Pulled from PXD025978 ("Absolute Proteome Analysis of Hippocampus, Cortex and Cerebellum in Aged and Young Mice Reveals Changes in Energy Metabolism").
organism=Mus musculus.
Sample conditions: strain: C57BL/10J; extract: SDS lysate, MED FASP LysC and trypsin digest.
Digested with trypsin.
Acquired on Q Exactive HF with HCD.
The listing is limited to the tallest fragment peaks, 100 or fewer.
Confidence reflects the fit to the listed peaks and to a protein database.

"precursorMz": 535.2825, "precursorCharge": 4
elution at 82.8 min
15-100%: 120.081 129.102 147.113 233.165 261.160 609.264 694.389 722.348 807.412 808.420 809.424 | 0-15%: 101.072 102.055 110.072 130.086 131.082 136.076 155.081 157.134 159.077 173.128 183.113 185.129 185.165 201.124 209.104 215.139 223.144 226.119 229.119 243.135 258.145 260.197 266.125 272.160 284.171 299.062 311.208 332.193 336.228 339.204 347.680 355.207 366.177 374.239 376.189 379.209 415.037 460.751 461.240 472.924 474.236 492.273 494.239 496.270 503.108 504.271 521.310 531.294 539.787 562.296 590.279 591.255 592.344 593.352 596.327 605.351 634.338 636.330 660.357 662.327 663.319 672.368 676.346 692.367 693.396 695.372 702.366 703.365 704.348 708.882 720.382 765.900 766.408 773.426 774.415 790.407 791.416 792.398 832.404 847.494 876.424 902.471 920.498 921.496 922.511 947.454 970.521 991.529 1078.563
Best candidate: AGHLDDLPGALSALSDLHAHK
Confidence in the match: very strong
Lower-ranked matches: -
Mods: none; Calculated monoisotopic mass: 2137.0916 Da; Error: +4.3 ppm; Bonds covered: 18 of 20; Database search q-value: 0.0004; Observed mass: 2137.101 Da; Peptide ends: one end was not made by the enzyme; Residues whose order the peaks leave open: A1-H3
Fragment annotation: 722.348 is b7+ | 609.264 is b6+ | 807.412 is y7+ | 147.113 is y1+ | 129.102 is y1-H2O+ | 110.072 is immonium H | 226.119 is int. PGA | 539.787 is y10++ | 472.924 is y14+++ | 130.086 is y1-NH3+ | 920.498 is y8+ | 660.357 is y13++ | 1078.563 is y10+ | 266.125 is b3+ | 708.882 is y14++ | 284.171 is y2+ | 492.273 is y4+ | 947.454 is b10+ | 460.751 is y8++ | 720.382 is y6+ | 591.255 is b6-H2O+ | 596.327 is y11++ | 991.529 is y9+ | 366.177 is int. HLD | 494.239 is b5+ | 355.207 is y3+ | 605.351 is y5+ | 496.270 is y9++ | 339.204 is int. LPGA | 876.424 is b9+ | 101.072 is a2+ | 702.366 is y6-H2O+ | 474.236 is b10++ | 272.160 is int. ALS | 379.209 is b4+